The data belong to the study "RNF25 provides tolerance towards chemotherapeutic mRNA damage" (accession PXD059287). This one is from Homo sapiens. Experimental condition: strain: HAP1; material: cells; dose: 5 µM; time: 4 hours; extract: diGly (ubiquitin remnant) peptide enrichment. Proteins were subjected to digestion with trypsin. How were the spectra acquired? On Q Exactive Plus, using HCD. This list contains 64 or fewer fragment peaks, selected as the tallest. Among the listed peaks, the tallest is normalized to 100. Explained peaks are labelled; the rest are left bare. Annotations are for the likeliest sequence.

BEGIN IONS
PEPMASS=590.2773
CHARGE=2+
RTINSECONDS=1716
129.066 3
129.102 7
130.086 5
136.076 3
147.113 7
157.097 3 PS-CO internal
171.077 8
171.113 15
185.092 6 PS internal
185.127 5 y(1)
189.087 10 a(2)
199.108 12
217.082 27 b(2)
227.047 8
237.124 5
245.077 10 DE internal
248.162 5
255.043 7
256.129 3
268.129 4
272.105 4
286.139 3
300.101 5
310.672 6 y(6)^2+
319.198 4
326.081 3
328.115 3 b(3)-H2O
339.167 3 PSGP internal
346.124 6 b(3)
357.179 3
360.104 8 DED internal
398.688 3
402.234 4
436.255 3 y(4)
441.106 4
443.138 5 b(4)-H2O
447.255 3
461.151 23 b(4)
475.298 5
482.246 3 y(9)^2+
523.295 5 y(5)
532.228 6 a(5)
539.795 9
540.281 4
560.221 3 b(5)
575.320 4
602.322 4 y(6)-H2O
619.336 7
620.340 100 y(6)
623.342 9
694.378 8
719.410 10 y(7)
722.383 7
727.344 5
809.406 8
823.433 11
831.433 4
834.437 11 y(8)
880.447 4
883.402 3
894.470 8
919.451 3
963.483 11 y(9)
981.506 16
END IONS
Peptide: TDEDVPSGPPR(+10.01) [0.99]
PTMs: a heavy SILAC label on R11
Chemical formula: C42[13C]6H76N10[15N]4O20
Theoretical neutral mass: 1178.5443 Da
Precursor error: -3.6 ppm
Share of listed intensity explained: 53%
Backbone bonds with an ion: 7 of 10
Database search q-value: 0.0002
Organism: Homo sapiens
Measured neutral mass: 1178.540 Da
Order not fixed by the main ion series: T1-D2, G8-P10